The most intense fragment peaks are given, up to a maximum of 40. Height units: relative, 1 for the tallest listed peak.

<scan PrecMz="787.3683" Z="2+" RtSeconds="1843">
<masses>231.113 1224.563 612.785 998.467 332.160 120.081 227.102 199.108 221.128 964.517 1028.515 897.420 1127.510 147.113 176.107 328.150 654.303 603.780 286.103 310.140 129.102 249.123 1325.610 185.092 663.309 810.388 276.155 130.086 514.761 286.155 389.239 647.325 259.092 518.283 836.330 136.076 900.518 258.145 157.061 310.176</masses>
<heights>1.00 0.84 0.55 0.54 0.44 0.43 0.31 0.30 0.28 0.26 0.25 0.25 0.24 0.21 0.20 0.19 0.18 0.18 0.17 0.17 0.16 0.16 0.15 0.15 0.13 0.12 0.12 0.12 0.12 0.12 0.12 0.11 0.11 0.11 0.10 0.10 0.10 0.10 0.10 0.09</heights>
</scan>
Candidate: FTTPETSYEELEK
Est. probability: 99%
Not ruled out: nothing close
Error: +1.6 ppm | Matched intensity: 82% | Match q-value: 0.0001 | From protein: Serine--tRNA ligase (serS, A3DI04)
Annotation: 147.11 y1 | 276.16 y2 | 389.24 y3 | 518.28 y4 | 647.33 y5 | 810.39 y6 | 897.42 y7 | 998.47 y8 | 1127.51 y9 | 1224.56 y10 | 612.79 y10++ | 1325.61 y11 | 663.31 y11++ | 249.12 b2 | 129.10 y1-H2O | 130.09 y1-NH3 | 258.15 y2-H2O | 603.78 y10-H2O++ | 654.30 y11-H2O++ | 231.11 b2-H2O | 332.16 b3-H2O | 221.13 a2 | 199.11 int(TP) | 227.10 int(PE) | 259.09 int(EE) | 310.14 int(TPE-H2O) | 328.15 int(TPE) | 120.08 immonium F | 136.08 immonium Y

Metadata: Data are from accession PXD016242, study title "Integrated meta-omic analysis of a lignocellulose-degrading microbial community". Experimental condition: organism: SEM1b microbial consortium (Ruminiclostridium thermocellum, Coprothermobacter proteolyticus, Methanothermobacter thermautotrophicus and others); material: cells from culture; medium: spruce cellulose medium; time: 23 h. The enzyme used for digestion was trypsin. The spectra come from Q Exactive, and fragmentation was by HCD.